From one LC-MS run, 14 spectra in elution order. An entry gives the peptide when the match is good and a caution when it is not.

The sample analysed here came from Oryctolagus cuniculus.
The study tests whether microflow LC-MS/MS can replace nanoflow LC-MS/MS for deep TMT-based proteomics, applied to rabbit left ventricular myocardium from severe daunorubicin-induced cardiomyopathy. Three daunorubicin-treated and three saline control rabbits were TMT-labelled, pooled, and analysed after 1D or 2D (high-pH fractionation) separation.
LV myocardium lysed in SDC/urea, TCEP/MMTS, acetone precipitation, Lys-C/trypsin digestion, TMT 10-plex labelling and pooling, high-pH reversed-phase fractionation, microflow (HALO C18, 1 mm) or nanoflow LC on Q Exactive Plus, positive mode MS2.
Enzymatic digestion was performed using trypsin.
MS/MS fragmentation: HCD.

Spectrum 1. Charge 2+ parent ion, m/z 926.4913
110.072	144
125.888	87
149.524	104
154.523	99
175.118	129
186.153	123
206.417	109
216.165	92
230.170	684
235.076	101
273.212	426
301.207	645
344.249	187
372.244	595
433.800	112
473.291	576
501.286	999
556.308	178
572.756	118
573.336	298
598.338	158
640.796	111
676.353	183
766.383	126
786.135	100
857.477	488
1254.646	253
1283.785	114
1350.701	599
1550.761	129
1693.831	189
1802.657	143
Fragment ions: {"y1 +R": 175.12, "y5": 573.34, "y9": 857.48, "y14": 1350.70, "b1 +[TMT6plex]-A": 301.21, "b2 +A": 372.24, "b3 +E": 501.29, "b4 +P": 598.34, "y5-NH3": 556.31, "a1": 273.21, "a2": 344.25, "a3": 473.29, "whole tag": 230.17}
First choice: [TMT6plex]-AAEPPSPDAGGVPLTSR selected as M+1 (good)
Modified residues: a TMT 6/10/11-plex tag on the N-terminus; Bond coverage: 7 of 16; Organism: Oryctolagus cuniculus; Neutral mass: 1850.968 Da (M+1 peak)

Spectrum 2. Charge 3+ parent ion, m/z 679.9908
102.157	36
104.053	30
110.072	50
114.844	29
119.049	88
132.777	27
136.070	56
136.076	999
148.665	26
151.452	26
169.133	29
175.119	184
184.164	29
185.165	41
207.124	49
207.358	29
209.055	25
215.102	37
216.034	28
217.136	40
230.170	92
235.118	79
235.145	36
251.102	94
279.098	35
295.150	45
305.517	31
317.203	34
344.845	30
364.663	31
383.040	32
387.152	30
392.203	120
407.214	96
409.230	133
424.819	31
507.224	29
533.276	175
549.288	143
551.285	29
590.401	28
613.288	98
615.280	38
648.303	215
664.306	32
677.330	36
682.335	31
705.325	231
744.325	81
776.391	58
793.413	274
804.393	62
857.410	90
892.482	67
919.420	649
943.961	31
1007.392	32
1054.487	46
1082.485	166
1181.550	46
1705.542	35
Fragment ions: {"y1 +R": 175.12, "y3 +PH": 409.23, "y5 +GM[Oxidation]": 613.29, "y6 +M": 744.33, "y7 +I": 857.41, "b1 +[TMT6plex]-S": 317.20, "b3 +SE": 533.28, "b4 +N[Deamidated]": 648.30, "b5 +G": 705.33, "b6 +V": 804.39, "b7 +D": 919.42, "b8 +Y": 1082.49, "b9 +V": 1181.55, "y2-NH3": 295.15, "y3-NH3": 392.20, "y5-CH4SO": 549.29, "y7-CH4SO": 793.41, "y8-CH4SO": 892.48, "a5": 677.33, "a8": 1054.49, "int. PH-CO": 207.12, "int. VD": 215.10, "int. PH": 235.12, "int. DY-CO": 251.10, "int. DY": 279.10, "int. N[Deamidated]GVD": 387.15, "imm. M": 104.05, "imm. H": 110.07, "imm. Y": 136.08, "whole tag": 230.17}
First choice: [TMT6plex]-SSEN[Deamidated]GVDYVIMGM[Oxidation]PHR (good)
Modified residues: a TMT 6/10/11-plex tag on the N-terminus, deamidation on N4 and oxidation on M13; Bond coverage: 12 of 15; Organism: Oryctolagus cuniculus; Neutral mass: 2036.951 Da

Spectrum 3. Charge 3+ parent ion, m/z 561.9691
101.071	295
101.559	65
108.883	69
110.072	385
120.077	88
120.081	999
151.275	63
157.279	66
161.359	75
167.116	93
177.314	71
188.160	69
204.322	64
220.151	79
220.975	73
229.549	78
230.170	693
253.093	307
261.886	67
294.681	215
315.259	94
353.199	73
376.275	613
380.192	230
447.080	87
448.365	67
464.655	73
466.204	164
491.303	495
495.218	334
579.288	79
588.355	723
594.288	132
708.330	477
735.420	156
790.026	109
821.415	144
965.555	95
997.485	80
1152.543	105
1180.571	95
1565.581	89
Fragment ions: {"y1 +K[TMT6plex]": 376.28, "y2 +D": 491.30, "y3 +P": 588.36, "y3++": 294.68, "y4 +F": 735.42, "b3 +LEH": 380.19, "b4 +D": 495.22, "b5 +V": 594.29, "b6 +N": 708.33, "b7 +I": 821.42, "int. HD": 253.09, "int. HDVN": 466.20, "imm. Q": 101.07, "imm. H": 110.07, "imm. F": 120.08, "whole tag": 230.17}
First choice: LEHDVNIQFPDK[TMT6plex] (firm)
Modified residues: a TMT 6/10/11-plex tag on K12; Bond coverage: 9 of 11; Organism: Oryctolagus cuniculus; Neutral mass: 1682.885 Da

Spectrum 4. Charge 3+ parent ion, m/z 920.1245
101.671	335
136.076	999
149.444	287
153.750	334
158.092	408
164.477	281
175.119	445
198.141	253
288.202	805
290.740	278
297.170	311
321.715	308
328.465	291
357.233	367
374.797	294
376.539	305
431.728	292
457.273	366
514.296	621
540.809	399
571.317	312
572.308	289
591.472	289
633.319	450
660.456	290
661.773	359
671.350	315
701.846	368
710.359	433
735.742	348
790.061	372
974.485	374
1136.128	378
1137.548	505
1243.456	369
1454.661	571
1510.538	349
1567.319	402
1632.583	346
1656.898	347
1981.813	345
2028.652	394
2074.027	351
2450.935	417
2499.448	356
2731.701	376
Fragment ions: {"y1 +R": 175.12, "y2 +L": 288.20, "y5 +SEE": 633.32, "y8 +NQV": 974.49, "y9 +Y": 1137.55, "y12 +DTT": 1454.66, "b7++": 457.27, "b8++ +N": 514.30, "b9++ +N": 571.32, "b11++ +YD": 710.36, "y1-NH3": 158.09, "b11-NH3++": 701.85, "imm. Y": 136.08}
First choice: [TMT6plex]-RGNLATANNYDTTYNQVSEELR (good)
Modified residues: a TMT 6/10/11-plex tag on the N-terminus; Bond coverage: 10 of 21; Organism: Oryctolagus cuniculus; Neutral mass: 2757.352 Da

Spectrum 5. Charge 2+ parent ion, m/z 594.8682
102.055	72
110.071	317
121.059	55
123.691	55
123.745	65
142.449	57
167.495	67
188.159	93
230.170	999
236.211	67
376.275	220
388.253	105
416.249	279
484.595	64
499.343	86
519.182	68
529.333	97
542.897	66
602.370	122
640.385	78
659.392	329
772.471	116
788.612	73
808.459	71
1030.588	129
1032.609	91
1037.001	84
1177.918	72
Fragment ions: {"y6": 602.37, "y7 +G": 659.39, "y8 +L": 772.47, "b1 +[TMT6plex]-W": 416.25, "b2 +L": 529.33, "a1": 388.25, "whole tag": 230.17}
First choice: [TMT6plex]-WLGLGGVTR selected as M+1 (speculative); or [TMT6plex]-WLISQRR selected as M+1 (speculative)
The fragments do not clearly separate these candidates.
Neutral mass: 1187.722 Da (M+1 peak)

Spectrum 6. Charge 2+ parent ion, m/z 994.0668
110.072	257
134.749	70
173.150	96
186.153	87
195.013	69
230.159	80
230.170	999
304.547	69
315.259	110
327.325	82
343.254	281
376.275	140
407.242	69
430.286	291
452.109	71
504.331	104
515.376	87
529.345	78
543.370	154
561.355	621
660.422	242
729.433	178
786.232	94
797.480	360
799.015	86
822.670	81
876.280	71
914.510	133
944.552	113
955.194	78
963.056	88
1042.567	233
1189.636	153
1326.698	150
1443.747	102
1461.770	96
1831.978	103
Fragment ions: {"y1 +K[TMT6plex]": 376.28, "y3 +GA": 504.33, "y4 +G": 561.36, "y5 +V": 660.42, "y6 +H": 797.48, "y7 +F": 944.55, "y12": 1443.75, "b1 +[TMT6plex]-L": 343.25, "b2 +S": 430.29, "b3 +I": 543.37, "b5 +GE": 729.43, "b7 +GQ": 914.51, "b8 +Q": 1042.57, "b9 +F": 1189.64, "b10 +H": 1326.70, "a1": 315.26, "a3": 515.38, "imm. H": 110.07, "whole tag": 230.17}
First choice: [TMT6plex]-LSIGEGQQFHVGGAK[TMT6plex] selected as M+1 (firm)
Modified residues: a TMT 6/10/11-plex tag on the N-terminus and a TMT 6/10/11-plex tag on K15; Bond coverage: 11 of 14; Organism: Oryctolagus cuniculus; Neutral mass: 1986.119 Da (M+1 peak)

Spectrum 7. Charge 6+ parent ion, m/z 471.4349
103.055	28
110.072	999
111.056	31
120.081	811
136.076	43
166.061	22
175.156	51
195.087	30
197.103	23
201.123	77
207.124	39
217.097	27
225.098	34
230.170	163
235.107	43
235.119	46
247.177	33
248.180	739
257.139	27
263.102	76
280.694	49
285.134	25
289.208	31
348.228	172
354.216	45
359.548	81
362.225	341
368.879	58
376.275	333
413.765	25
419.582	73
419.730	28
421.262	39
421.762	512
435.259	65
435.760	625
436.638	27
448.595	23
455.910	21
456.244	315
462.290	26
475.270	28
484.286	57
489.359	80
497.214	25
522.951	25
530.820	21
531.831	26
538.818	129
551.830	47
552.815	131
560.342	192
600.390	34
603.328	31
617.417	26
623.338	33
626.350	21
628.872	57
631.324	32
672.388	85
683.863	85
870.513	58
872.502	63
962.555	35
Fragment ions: {"y1 +K[TMT6plex]": 376.28, "y2 +L": 489.36, "y3 +Q": 617.42, "b6++": 551.83, "y3-NH3": 600.39, "whole tag": 230.17}
First choice: [TMT6plex]-QNSSK[TMT6plex]VEC[Methylthio]GALRAEVEQLK[TMT6plex] selected as M+1 (speculative)
Neutral mass: 2822.566 Da (M+1 peak)

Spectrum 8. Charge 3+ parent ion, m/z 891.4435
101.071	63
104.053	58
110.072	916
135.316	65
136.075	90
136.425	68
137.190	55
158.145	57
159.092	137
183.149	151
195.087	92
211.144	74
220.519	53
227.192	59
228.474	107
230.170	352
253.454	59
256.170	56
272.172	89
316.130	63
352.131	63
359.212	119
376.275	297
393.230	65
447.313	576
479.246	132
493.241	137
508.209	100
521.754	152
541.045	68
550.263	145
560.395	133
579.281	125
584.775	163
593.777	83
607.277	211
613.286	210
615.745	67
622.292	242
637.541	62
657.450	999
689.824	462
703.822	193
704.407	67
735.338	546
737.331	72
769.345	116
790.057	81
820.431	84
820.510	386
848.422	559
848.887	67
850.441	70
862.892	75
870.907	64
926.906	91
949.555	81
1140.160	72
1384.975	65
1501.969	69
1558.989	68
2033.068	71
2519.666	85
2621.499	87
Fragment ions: {"y1 +K[TMT6plex]": 376.28, "y2 +A": 447.31, "y3 +I": 560.40, "y4 +P": 657.45, "y5 +Y": 820.51, "y6 +E": 949.56, "b1 +[TMT6plex]-E": 359.21, "b2 +C[Methylthio]": 508.21, "b3 +V": 607.28, "b4 +Q": 735.34, "b5 +L": 848.42, "b6++ +H": 493.24, "b7++ +G": 521.75, "b8++ +G": 550.26, "b9++ +S": 593.78, "b10++ +G": 622.29, "b11++ +Y": 703.82, "b12++ +M": 769.35, "b14++ +WE": 926.91, "b9-H2O++": 584.78, "b10-H2O++": 613.29, "a3": 579.28, "a5": 820.43, "int. PI-CO": 183.15, "int. HG": 195.09, "int. PI": 211.14, "int. WE": 316.13, "int. GYM": 352.13, "imm. Q": 101.07, "imm. M": 104.05, "imm. H": 110.07, "imm. Y": 136.08, "imm. W": 159.09, "whole tag": 230.17}
First choice: [TMT6plex]-EC[Methylthio]VQLHGGSGYMWEYPIAK[TMT6plex] (firm)
Modified residues: a TMT 6/10/11-plex tag on the N-terminus, methylthio (MMTS) blocking on C2 and a TMT 6/10/11-plex tag on K19; Bond coverage: 18 of 18; Organism: Oryctolagus cuniculus; Neutral mass: 2671.309 Da

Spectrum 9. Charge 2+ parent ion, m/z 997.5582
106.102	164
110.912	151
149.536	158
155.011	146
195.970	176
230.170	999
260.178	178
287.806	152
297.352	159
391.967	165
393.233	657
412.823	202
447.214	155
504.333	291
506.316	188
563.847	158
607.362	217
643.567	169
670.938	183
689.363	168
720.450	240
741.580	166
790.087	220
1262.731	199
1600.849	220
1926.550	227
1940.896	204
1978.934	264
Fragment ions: {"y3 +AGK[TMT6plex]": 504.33, "b1 +[TMT6plex]-Y": 393.23, "b2 +I": 506.32, "b3 +T": 607.36, "b4 +L": 720.45, "whole tag": 230.17}
First choice: [TMT6plex]-YITLIYTNYDAGK[TMT6plex] selected as M+1 (fair)
Neutral mass: 1993.102 Da (M+1 peak)

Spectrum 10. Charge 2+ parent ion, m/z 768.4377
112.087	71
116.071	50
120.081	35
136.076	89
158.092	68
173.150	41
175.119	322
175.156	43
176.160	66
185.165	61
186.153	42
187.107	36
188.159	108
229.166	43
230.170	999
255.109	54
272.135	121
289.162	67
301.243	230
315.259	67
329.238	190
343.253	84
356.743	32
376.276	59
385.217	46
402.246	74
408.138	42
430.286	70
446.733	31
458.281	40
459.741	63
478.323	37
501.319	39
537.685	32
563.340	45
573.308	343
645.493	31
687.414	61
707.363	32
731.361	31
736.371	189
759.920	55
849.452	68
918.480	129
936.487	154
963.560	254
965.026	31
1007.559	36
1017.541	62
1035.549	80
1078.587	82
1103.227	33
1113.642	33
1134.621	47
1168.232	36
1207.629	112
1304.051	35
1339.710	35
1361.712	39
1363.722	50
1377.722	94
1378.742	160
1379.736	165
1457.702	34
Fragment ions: {"y1 +R": 175.12, "y2 +N": 289.16, "y3 +L": 402.25, "y6 +SVV": 687.41, "y8 +YL": 963.56, "y9 +D": 1078.59, "y10 +E": 1207.63, "b1 +[TMT6plex]-V": 329.24, "b2 +E": 458.28, "b3 +D": 573.31, "b4 +Y": 736.37, "b5 +L": 849.45, "b6 +S": 936.49, "b7 +V": 1035.55, "b8 +V": 1134.62, "y1-NH3": 158.09, "y2-NH3": 272.14, "y3-NH3": 385.22, "b6-H2O": 918.48, "b7-H2O": 1017.54, "a1": 301.24, "a2": 430.29, "a7": 1007.56, "precursor-NH3++": 759.92, "int. SV": 187.11, "int. EDY": 408.14, "imm. R-NH3": 112.09, "imm. Y": 136.08, "whole tag": 230.17}
First choice: [TMT6plex]-VEDYLSVVLNR (firm)
Modified residues: a TMT 6/10/11-plex tag on the N-terminus; Bond coverage: 10 of 10; Organism: Oryctolagus cuniculus; Neutral mass: 1534.861 Da

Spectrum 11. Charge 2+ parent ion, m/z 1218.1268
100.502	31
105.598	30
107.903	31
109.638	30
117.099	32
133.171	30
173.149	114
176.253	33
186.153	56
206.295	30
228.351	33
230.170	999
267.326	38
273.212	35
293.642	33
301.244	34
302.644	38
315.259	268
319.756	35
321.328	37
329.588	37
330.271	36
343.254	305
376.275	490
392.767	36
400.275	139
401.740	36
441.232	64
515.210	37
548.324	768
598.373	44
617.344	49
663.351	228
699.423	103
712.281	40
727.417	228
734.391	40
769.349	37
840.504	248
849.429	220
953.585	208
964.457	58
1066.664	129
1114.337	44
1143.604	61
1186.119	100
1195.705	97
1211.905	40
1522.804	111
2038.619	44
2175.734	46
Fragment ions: {"y1 +K[TMT6plex]": 376.28, "y3 +GD": 548.32, "y4 +N[Deamidated]": 663.35, "y5 +W": 849.43, "y6 +D": 964.46, "b1 +[TMT6plex]-I": 343.25, "b2 +G": 400.28, "b4 +PT": 598.37, "b5 +E": 727.42, "b6 +L": 840.50, "b7 +L": 953.59, "b8 +I": 1066.66, "b9 +E": 1195.71, "a1": 315.26, "a5": 699.42, "precursor-CH4SO++": 1186.12, "int. PTEL": 441.23, "whole tag": 230.17}
First choice: [TMT6plex]-IGPTELLIEM[Oxidation]EDWN[Deamidated]GDK[TMT6plex] (firm)
Modified residues: a TMT 6/10/11-plex tag on the N-terminus, oxidation on M10, deamidation on N14 and a TMT 6/10/11-plex tag on K17; Bond coverage: 13 of 16; Organism: Oryctolagus cuniculus; Neutral mass: 2434.239 Da

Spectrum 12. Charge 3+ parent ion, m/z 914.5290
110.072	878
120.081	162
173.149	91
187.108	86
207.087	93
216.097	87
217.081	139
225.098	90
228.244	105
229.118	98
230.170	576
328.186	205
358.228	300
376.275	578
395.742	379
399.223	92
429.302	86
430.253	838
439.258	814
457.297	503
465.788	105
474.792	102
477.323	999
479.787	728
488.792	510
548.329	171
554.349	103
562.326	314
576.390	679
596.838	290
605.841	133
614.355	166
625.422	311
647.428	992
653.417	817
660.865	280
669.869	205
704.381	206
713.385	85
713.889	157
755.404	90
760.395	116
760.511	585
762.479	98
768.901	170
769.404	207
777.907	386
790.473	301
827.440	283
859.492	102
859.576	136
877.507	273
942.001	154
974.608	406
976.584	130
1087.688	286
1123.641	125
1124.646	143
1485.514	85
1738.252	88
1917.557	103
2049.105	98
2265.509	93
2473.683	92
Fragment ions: {"y1 +K[TMT6plex]": 376.28, "y2 +T": 477.32, "y3 +V": 576.39, "y4 +A": 647.43, "y5 +I": 760.51, "y6 +V": 859.58, "y7 +D": 974.61, "y8 +I": 1087.69, "b1 +[TMT6plex]-Q": 358.23, "b2 +V": 457.30, "b3 +P": 554.35, "b4 +V": 653.42, "b5 +H": 790.47, "b5++": 395.74, "b6 +S": 877.51, "b6++": 439.26, "b7 +V": 976.58, "b7++": 488.79, "b8 +F": 1123.64, "b8++": 562.33, "b9++ +S": 605.84, "b10++ +Q": 669.87, "b11++ +S": 713.39, "b12++ +E": 777.91, "b13++ +V": 827.44, "b6-H2O": 859.49, "b6-H2O++": 430.25, "b7-H2O++": 479.79, "b9-H2O++": 596.84, "b10-H2O++": 660.87, "b11-H2O++": 704.38, "b12-H2O++": 768.90, "a2": 429.30, "a4": 625.42, "a5": 762.48, "int. SV": 187.11, "int. HS-H2O": 207.09, "int. SQ": 216.10, "int. SE": 217.08, "int. HS": 225.10, "int. EV": 229.12, "int. VID": 328.19, "int. DVIA": 399.22, "imm. H": 110.07, "imm. F": 120.08, "whole tag": 230.17, "b11++ iso1": 713.89, "b12-H2O++ iso1": 769.40, "b8 iso1": 1124.65}
First choice: [TMT6plex]-QVPVHSVFSQSEVIDVIAVTK[TMT6plex] selected as M+1 (firm)
Modified residues: a TMT 6/10/11-plex tag on the N-terminus and a TMT 6/10/11-plex tag on K21; Bond coverage: 20 of 20; Organism: Oryctolagus cuniculus; Neutral mass: 2740.565 Da (M+1 peak)

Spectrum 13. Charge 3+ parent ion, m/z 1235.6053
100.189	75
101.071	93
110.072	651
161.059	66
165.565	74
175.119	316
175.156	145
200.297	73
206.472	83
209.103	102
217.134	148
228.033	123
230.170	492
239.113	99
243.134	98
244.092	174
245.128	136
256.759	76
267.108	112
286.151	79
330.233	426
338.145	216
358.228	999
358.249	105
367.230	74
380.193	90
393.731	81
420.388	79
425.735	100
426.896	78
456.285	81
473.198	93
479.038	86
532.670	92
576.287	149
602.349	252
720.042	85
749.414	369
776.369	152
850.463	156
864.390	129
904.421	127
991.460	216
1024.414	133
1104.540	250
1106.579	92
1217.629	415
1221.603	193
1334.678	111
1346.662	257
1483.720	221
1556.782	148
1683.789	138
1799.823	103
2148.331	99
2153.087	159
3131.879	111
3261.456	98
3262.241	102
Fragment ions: {"y1 +R": 175.12, "y3++ +WQ": 245.13, "y4 +S": 576.29, "y6 +AE": 776.37, "y7 +Q": 904.42, "y8 +S": 991.46, "y9 +L": 1104.54, "y10 +L": 1217.63, "y11 +E": 1346.66, "y12 +H": 1483.72, "y14 +EA": 1683.79, "b1 +[TMT6plex]-Q": 358.23, "b3 +PF": 602.35, "b4 +F": 749.41, "b5 +T": 850.46, "b7 +QQ": 1106.58, "b8 +D": 1221.60, "b9 +L": 1334.68, "y2-NH3": 286.15, "a1": 330.23, "int. AH": 209.10, "int. HE-CO": 239.11, "int. EL": 243.13, "int. QD": 244.09, "int. HE": 267.11, "int. EAH": 338.15, "int. HEL": 380.19, "int. TQQD": 473.20, "imm. Q": 101.07, "imm. H": 110.07, "whole tag": 230.17}
First choice: [TMT6plex]-QPFFTQQDLVNEEVDEAHELLSQAESWQR selected as M+2 (firm)
Modified residues: a TMT 6/10/11-plex tag on the N-terminus; Bond coverage: 18 of 28; Organism: Oryctolagus cuniculus; Neutral mass: 3703.794 Da (M+2 peak)

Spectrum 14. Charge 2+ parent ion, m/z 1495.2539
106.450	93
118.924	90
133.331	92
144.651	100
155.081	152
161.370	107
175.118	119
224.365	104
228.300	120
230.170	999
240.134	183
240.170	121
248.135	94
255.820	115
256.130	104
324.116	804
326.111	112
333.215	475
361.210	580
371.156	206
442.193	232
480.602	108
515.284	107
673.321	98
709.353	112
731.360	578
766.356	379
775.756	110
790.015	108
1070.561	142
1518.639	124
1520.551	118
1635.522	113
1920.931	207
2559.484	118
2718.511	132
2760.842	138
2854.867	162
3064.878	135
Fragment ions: {"y1 +R": 175.12, "y2 +C[Methylthio]": 324.12, "y6": 766.36, "b1 +[TMT6plex]-M": 361.21, "b3 +PG": 515.28, "b5 +TD": 731.36, "a1": 333.22, "int. PAA": 240.13, "int. PGT": 256.13, "int. PGTD": 371.16, "int. PGTDA": 442.19, "whole tag": 230.17}
First choice: [TMT6plex]-MPGTDAPGIPAALAFGPQVSDTLLDC[Methylthio]R selected as M+1 (tentative)
Neutral mass: 2988.493 Da (M+1 peak)